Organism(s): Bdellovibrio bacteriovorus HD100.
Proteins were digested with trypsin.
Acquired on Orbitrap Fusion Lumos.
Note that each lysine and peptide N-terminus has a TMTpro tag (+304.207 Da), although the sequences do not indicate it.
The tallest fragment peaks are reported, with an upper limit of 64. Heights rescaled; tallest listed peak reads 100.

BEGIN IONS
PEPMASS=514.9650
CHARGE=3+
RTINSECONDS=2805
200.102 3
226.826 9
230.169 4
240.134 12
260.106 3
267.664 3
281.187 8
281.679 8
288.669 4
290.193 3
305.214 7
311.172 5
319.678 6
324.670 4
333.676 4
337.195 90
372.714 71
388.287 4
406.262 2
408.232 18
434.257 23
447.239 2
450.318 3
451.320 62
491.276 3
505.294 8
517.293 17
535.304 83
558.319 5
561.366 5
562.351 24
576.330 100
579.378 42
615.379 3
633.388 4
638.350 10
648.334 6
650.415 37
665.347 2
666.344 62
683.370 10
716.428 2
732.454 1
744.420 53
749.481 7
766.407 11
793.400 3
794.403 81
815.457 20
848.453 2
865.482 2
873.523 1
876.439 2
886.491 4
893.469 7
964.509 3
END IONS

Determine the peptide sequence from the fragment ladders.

The precursor m/z of 514.9650 at charge 3+ translates to a neutral mass of 1541.873 Da.

y ions: C-terminus first, starting mass water plus a proton (19.018):
y1 451.320: +432.302 = K(+304.21)
y2 579.378: +128.058 = Q
y3 650.415: +71.037 = A
y4 749.481: +99.066 = V
Whole peptide (MH+) minus the last y ion: 793.40 = an unassigned stretch

The b-ion series, read from the N-terminus, with a start of 1.007 (one proton):
b1 434.257: +433.250 = E with the terminal +304.21
b2 535.304: +101.047 = T
b3 666.344: +131.040 = M
b4 794.403: +128.059 = Q
b5 893.469: +99.066 = V
b6 964.509: +71.040 = A
Whole peptide (MH+, less water) minus the last b ion: 560.36 = possibly K(+304.21) + Q (order not shown)

Peptide: ETMQVAQK | calculated mass: 1541.873 Da.

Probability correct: 99%
Annotated peaks: 200.10 = int AQ, 260.11 = int MQ, 281.68 = y2-NH3^2+, 290.19 = y2^2+, 305.21 = intact tag, 406.26 = a1, 434.26 = b1, 451.32 = y1, 517.29 = b2-H2O, 535.30 = b2, 561.37 = y2-H2O, 562.35 = y2-NH3, 579.38 = y2, 633.39 = y3-NH3, 638.35 = a3, 648.33 = b3-H2O, 650.42 = y3, 666.34 = b3, 732.45 = y4-NH3, 749.48 = y4, 766.41 = a4, 794.40 = b4, 865.48 = a5, 876.44 = b5-NH3, 893.47 = b5, 964.51 = b6